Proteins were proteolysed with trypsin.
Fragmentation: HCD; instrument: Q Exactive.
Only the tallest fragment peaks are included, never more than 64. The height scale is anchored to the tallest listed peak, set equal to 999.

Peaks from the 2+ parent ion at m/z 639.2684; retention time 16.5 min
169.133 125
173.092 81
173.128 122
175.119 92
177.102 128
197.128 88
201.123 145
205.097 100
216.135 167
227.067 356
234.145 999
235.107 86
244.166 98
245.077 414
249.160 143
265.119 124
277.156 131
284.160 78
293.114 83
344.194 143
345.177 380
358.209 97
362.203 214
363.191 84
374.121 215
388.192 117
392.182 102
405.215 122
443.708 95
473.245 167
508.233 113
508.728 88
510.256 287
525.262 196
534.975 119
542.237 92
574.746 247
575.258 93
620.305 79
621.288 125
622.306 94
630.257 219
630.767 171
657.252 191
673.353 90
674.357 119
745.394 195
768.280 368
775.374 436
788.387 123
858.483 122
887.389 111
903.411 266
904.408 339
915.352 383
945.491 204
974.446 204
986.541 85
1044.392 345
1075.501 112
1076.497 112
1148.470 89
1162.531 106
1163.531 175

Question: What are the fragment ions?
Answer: 216.14: y2-18, 227.07: b2-18, 234.15: y2, 245.08: b2, 345.18: y3-18, 363.19: y3, 374.12: b3, 388.19: y6^2+, 443.71: y7-18^2+, 508.23: y8-18^2+, 510.26: y4, 542.24: int EHQF, 574.75: y9^2+, 620.31: y5-18, 621.29: y5-17, 630.26: p-18^2+, 768.28: b6, 775.37: y6, 887.39: y7-17, 904.41: y7, 915.35: b7, 1044.39: b8

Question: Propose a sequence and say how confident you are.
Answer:
* [Acetyl]-SDEEHQFESK | firm

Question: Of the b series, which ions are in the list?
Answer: b2, b3, b6, b7 and b8.

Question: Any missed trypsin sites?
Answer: None were missed.

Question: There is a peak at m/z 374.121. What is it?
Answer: m/z 374.121: b3, the first 3 residues (SDE), charge 1+.